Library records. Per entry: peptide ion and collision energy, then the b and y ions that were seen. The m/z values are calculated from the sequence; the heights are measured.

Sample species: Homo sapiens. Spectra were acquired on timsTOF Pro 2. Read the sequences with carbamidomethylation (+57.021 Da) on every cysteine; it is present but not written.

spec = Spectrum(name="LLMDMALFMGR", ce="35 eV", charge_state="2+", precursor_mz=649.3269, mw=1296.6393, x=[232.140, 363.181, 473.243, 510.249, 623.333, 694.370, 825.411, 935.473, 940.438, 1071.478, 1184.562], h=[71, 87, 96, 77, 100, 92, 75, 93, 64, 49, 69], label=["y2", "y3", "b4", "y4", "y5", "y6", "y7", "b8", "y8", "y9", "y10"])

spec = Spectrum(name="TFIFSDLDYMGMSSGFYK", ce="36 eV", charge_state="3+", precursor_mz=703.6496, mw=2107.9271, x=[229.126, 249.123, 310.176, 362.207, 514.266, 596.308, 601.298, 688.330, 711.335, 819.371, 824.419, 876.392, 939.446, 1007.432, 1102.509, 1170.496, 1285.523], h=[80, 60, 42, 47, 42, 30, 35, 100, 31, 50, 34, 63, 13, 18, 13, 53, 14], label=["y3(2+)", "b2", "y2", "b3", "y4", "b5", "y5", "y6", "b6", "y7", "b7", "y8", "b8", "y9", "b9", "y10", "y11"])

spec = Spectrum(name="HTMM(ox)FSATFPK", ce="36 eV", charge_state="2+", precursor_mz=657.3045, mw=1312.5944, x=[239.114, 244.166, 370.154, 391.234, 492.282, 563.319, 664.258, 923.375, 1070.443, 1176.543], h=[58, 89, 59, 80, 60, 24, 100, 63, 55, 62], label=["b2", "y2", "b3", "y3", "y4", "y5", "b5", "b8", "b9", "y10"])

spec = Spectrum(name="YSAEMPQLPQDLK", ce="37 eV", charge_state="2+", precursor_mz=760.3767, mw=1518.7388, x=[451.182, 582.223, 600.335, 713.419, 841.478, 938.531, 1069.571, 1198.614, 1269.651, 1356.683], h=[35, 49, 100, 46, 18, 44, 25, 46, 20, 7], label=["b4", "b5", "y5", "y6", "y7", "y8", "y9", "y10", "y11", "y12"])